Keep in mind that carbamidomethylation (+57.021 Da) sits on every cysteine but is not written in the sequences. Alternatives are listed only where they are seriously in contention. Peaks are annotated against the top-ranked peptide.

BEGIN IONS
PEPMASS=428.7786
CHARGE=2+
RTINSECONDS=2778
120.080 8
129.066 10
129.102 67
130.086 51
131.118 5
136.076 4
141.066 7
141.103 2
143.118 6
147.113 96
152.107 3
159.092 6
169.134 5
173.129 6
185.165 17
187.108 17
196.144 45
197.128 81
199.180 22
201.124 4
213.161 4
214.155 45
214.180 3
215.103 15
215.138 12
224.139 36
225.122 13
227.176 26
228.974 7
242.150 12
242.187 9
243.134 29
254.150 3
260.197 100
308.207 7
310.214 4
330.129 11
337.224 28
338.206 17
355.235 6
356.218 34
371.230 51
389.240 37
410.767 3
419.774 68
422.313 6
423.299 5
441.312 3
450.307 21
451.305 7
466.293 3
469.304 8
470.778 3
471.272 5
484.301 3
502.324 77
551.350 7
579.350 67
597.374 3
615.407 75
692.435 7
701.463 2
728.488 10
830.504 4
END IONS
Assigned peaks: 129.102: y1-H2O, 130.086: y1-NH3, 147.113: y1, 199.180: internal-LL-CO, 214.155: a2, 215.138: internal-LE-CO, 224.139: b2-H2O, 225.122: b2-NH3, 227.176: internal-LL, 242.150: b2, 242.187: y2-H2O, 243.134: internal-LE, 260.197: y2, 308.207: y5^2, 337.224: b3-H2O, 338.206: b3-NH3, 355.235: b3, 356.218: internal-LLE, 371.230: y3-H2O, 389.240: y3, 419.774: prec-H2O^2, 450.307: b4-H2O, 469.304: internal-LLLE, 502.324: y4, 579.350: b5-H2O, 615.407: y5, 692.435: b6-H2O, 728.488: y6
Best hit: QLLLEIK (prob. 99%)
Modifications: none | Theoretical neutral mass: 855.5430 Da | Precursor error: -0.4 ppm | Share of listed intensity explained: 76% | Bonds covered: 6 of 6 | Residues the ladder does not order: none

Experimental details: Experimental condition: organism: Metallosphaera javensis; material: whole cells; treatment: none (host monoculture). The protease here was trypsin. Run on Orbitrap Exploris 480, fragmented with HCD.